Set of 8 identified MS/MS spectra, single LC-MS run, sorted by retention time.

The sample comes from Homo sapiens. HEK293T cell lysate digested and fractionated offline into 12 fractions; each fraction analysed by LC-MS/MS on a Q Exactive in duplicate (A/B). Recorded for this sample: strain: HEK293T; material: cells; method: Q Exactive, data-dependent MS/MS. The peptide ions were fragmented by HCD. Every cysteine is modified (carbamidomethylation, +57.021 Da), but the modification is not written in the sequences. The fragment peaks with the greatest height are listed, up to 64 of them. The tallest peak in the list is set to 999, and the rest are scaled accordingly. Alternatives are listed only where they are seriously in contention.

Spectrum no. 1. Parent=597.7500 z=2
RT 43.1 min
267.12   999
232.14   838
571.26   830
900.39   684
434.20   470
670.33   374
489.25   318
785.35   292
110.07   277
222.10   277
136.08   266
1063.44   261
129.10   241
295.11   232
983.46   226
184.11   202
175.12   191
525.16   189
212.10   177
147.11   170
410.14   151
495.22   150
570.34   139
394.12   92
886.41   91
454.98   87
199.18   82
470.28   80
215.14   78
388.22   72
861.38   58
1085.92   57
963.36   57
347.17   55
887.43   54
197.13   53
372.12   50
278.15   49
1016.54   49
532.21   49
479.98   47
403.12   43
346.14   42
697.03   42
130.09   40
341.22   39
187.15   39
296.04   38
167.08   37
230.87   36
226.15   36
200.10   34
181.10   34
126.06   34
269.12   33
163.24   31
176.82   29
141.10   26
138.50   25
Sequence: MYDDVHSDGR
ID confidence: very strong
Molecular formula: C48H71N15O19S
Precursor neutral mass: 1193.485 Da
Fragment ions: 267.12 (a2); 232.14 (y2); 571.26 (y5); 900.39 (y8); 434.20 (y4); 670.33 (y6); 785.35 (y7); 110.07 (Imm-H); 136.08 (Imm-Y); 1063.44 (y9); 295.11 (b2); 175.12 (y1); 525.16 (b4); 410.14 (b3); 394.12 (int. YDD); 963.36 (b8); 347.17 (y3)

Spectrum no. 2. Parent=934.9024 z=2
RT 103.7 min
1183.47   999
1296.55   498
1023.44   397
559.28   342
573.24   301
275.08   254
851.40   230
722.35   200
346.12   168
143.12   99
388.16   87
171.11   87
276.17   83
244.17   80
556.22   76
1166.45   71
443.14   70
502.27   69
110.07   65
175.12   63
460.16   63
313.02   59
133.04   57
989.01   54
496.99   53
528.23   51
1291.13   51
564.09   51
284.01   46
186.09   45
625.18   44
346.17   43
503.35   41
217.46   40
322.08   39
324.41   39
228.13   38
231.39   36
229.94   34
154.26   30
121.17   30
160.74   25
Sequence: ANCNLICGDEYGPETR
ID confidence: very strong
Molecular formula: C75H117N23O29S2
Precursor neutral mass: 1867.790 Da
Fragment ions: 1183.47 (y10); 1296.55 (y11); 1023.44 (y9); 559.28 (y5); 573.24 (b5); 275.08 (int. NC); 851.40 (y7); 722.35 (y6); 346.12 (b3); 388.16 (int. CNL); 276.17 (y2); 556.22 (b5-17); 1166.45 (y10-17); 443.14 (b4-17); 502.27 (y4); 175.12 (y1); 460.16 (b4); 133.04 (Imm-C(cam)); 186.09 (b2); 228.13 (int. NL)

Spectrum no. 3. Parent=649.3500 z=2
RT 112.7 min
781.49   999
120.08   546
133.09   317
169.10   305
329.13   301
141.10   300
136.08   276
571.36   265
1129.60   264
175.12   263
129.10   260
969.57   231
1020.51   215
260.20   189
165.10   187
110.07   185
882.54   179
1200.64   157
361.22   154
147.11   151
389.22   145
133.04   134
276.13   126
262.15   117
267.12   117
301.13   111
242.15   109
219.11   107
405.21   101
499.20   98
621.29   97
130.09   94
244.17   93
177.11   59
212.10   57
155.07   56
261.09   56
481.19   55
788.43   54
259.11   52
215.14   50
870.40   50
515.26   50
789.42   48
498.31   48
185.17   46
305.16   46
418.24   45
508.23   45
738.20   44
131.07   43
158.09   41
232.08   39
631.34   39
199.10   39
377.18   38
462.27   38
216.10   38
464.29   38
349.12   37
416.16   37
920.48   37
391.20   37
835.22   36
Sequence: PACSTPLPLVSR
ID confidence: very strong
Molecular formula: C56H96N16O17S
Precursor neutral mass: 1296.685 Da
Fragment ions: 781.49 (y7); 169.10 (b2); 329.13 (b3); 141.10 (a2); 571.36 (y5); 1129.60 (y10); 175.12 (y1); 969.57 (y9); 882.54 (y8); 1200.64 (y11); 361.22 (y3); 133.04 (Imm-C(cam)); 262.15 (y2); 301.13 (a3); 499.20 (b5-18); 158.09 (y1-17); 232.08 (int. AC); 349.12 (int. CST); 416.16 (b4)

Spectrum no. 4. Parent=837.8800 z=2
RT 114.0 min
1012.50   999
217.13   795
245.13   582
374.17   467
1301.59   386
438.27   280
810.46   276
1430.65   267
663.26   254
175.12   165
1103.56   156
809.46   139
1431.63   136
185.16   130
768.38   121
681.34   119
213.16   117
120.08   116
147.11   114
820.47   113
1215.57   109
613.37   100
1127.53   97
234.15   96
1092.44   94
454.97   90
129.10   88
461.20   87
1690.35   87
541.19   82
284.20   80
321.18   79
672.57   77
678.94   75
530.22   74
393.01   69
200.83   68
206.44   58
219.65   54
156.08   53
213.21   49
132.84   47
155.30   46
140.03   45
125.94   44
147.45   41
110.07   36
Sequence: PFESSDPFSSSSVSSK
ID confidence: very strong
Molecular formula: C72H107N17O29
Precursor neutral mass: 1673.745 Da
Fragment ions: 1012.50 (y10); 217.13 (a2); 245.13 (b2); 374.17 (b3); 1301.59 (y13); 663.26 (b6); 768.38 (y8); 681.34 (y7); 120.08 (Imm-F); 147.11 (y1); 1127.53 (y11); 234.15 (y2); 129.10 (y1-18); 461.20 (b4); 321.18 (y3); 530.22 (b5-18)

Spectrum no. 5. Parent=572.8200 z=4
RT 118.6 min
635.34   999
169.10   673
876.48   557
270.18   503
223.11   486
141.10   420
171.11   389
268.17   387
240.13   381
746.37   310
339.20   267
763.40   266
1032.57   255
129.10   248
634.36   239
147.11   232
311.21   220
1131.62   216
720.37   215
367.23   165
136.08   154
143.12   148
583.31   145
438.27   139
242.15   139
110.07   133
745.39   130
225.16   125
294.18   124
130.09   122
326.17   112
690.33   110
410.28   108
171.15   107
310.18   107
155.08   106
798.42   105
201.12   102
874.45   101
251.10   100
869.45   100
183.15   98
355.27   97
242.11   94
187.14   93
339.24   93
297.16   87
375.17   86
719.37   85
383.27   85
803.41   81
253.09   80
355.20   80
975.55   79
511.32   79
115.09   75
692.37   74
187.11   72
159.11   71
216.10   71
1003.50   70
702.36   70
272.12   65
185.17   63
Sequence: APAVVPGSLIDHPSGQKPNYIK
ID confidence: strong
Molecular formula: C104H166N28O30
Precursor neutral mass: 2287.251 Da
Fragment ions: 169.10 (b2); 876.48 (b18^2); 270.18 (int. AVV); 141.10 (a2); 268.17 (int. PAV); 240.13 (b3); 339.20 (b4); 129.10 (y1-18); 634.36 (y5); 147.11 (y1); 311.21 (a4); 1131.62 (y10); 367.23 (int. PAVV); 136.08 (Imm-Y); 583.31 (int. PGSLID); 438.27 (b5); 110.07 (Imm-H); 130.09 (y1-17); 410.28 (a5); 242.11 (int. PGS); 375.17 (int. PNY); 355.20 (int. PGSL)

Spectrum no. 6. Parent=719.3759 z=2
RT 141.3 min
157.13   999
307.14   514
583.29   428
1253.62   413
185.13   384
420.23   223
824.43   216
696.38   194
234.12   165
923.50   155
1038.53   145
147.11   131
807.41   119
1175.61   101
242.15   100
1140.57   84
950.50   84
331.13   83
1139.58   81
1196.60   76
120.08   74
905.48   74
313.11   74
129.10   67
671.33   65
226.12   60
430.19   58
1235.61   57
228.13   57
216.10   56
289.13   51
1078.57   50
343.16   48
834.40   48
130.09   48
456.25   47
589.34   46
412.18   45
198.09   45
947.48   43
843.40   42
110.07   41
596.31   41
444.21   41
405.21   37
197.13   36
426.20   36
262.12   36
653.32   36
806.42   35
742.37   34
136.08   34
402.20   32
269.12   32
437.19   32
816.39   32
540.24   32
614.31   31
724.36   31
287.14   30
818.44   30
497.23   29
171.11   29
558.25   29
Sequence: ALGGTDVQIYICK
ID confidence: very strong
Molecular formula: C63H104N16O20S
Precursor neutral mass: 1436.737 Da
Fragment ions: 157.13 (a2); 307.14 (y2); 583.29 (y4); 1253.62 (y11); 185.13 (b2); 420.23 (y3); 824.43 (y6); 696.38 (y5); 923.50 (y7); 1038.53 (y8); 147.11 (y1); 807.41 (y6-17); 242.15 (b3); 331.13 (int. GGTD); 1139.58 (y9); 1196.60 (y10); 129.10 (y1-18); 1235.61 (y11-18); 228.13 (int. VQ); 216.10 (int. GGT); 289.13 (y2-18); 343.16 (int. DVQ); 130.09 (y1-17); 456.25 (int. DVQI); 198.09 (int. GGT-18); 596.31 (b7-18); 444.21 (int. TDVQ); 405.21 (int. QIY); 742.37 (b8); 136.08 (Imm-Y); 437.19 (int. YIC); 614.31 (b7); 724.36 (b8-18); 497.23 (b6-18); 171.11 (int. LG)

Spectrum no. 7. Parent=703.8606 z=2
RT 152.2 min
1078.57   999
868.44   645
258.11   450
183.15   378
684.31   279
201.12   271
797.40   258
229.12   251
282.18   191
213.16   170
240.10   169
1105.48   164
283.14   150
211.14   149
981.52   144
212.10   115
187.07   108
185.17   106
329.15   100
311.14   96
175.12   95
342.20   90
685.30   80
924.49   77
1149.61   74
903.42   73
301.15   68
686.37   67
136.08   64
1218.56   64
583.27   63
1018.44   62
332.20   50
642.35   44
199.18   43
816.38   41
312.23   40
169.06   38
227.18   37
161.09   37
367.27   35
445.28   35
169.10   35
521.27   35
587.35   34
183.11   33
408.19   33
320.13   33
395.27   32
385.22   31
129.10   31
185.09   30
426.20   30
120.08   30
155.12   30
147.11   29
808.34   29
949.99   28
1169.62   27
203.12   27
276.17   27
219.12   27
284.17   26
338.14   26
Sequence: EGAAPIAITCFTR
ID confidence: very strong
Molecular formula: C61H99N17O19S
Precursor neutral mass: 1405.707 Da
Fragment ions: 1078.57 (y9); 868.44 (y7); 258.11 (b3); 183.15 (int. PI-28); 684.31 (y5); 797.40 (y6); 282.18 (int. API); 240.10 (b3-18); 211.14 (int. PI); 981.52 (y8); 187.07 (b2); 329.15 (b4); 311.14 (b4-18); 175.12 (y1); 1149.61 (y10); 301.15 (a4); 583.27 (y4); 169.06 (b2-18); 169.10 (int. AP); 521.27 (b6-18); 408.19 (b5-18); 395.27 (int. PIAI); 426.20 (b5); 120.08 (Imm-F); 276.17 (y2)

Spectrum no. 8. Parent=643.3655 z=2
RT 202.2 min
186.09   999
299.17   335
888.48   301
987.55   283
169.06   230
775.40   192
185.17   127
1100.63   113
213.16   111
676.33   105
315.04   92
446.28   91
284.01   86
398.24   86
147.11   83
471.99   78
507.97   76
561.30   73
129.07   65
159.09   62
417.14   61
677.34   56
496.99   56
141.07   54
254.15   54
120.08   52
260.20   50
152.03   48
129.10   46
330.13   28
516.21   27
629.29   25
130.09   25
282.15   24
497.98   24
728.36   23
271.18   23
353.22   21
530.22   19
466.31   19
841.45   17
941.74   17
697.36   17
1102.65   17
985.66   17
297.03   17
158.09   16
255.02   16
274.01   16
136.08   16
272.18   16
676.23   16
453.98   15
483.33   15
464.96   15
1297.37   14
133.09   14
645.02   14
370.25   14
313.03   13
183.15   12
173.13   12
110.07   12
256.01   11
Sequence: GQIVLVDDWIK
ID confidence: very strong
Molecular formula: C60H96N14O17
Precursor neutral mass: 1284.716 Da
Fragment ions: 186.09 (b2); 299.17 (b3); 888.48 (y7); 987.55 (y8); 169.06 (b2-17); 775.40 (y6); 185.17 (int. IV-28); 1100.63 (y9); 213.16 (int. IV); 676.33 (y5); 446.28 (y3); 398.24 (b4); 147.11 (y1); 561.30 (y4); 159.09 (Imm-W); 417.14 (int. DDW); 260.20 (y2); 129.10 (y1-18); 330.13 (int. VDD); 516.21 (int. VDDW); 130.09 (y1-17); 282.15 (b3-17); 271.18 (a3); 530.22 (int. DDWI); 158.09 (a2); 370.25 (a4)